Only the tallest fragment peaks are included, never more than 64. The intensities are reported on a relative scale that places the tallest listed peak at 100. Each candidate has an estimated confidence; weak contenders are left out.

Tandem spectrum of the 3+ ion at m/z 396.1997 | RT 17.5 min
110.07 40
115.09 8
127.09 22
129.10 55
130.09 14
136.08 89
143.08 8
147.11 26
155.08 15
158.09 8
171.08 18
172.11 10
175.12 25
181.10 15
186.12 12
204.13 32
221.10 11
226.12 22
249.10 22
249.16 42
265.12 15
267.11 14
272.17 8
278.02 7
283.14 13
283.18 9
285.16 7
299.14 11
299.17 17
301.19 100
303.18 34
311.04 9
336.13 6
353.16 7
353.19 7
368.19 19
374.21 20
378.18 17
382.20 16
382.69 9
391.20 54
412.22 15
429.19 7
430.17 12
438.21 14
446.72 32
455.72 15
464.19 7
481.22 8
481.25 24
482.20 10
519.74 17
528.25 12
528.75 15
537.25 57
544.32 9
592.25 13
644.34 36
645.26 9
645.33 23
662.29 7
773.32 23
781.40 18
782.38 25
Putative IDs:
  LYQ[+0.9840]HSQQPGK [very high]
Modified residues: deamidation on Q3
Chemical formula: C52H79N15O17
Mass error: -0.5 ppm
Neutral mass: 1185.577 Da
Ions assigned:
147.11,y(1)
204.13,y(2)
301.19,y(3)
644.34,y(6)
781.40,y(7)
391.20,y(7)++
455.72,y(8)++
537.25,y(9)++
129.10,y(1)-H2O
130.09,y(1)-NH3
186.12,y(2)-H2O
283.18,y(3)-H2O
412.22,y(4)-NH3
382.20,y(7)-H2O++
382.69,y(7)-NH3++
446.72,y(8)-H2O++
528.25,y(9)-H2O++
528.75,y(9)-NH3++
249.16,a(2)
127.09,internal-PG-CO
155.08,internal-PG
226.12,internal-QP
267.11,internal-Q[+0.9840]H
283.14,internal-QPG
353.16,internal-HSQ
430.17,internal-YQ[+0.9840]H
481.22,internal-HSQQ
482.20,internal-Q[+0.9840]HSQ
110.07,Imm-H
136.08,Imm-Y

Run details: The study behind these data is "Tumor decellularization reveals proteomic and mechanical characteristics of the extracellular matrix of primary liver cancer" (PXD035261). The sample analysed here came from Homo sapiens. enzyme=trypsin. Acquired on Orbitrap Fusion Lumos with HCD.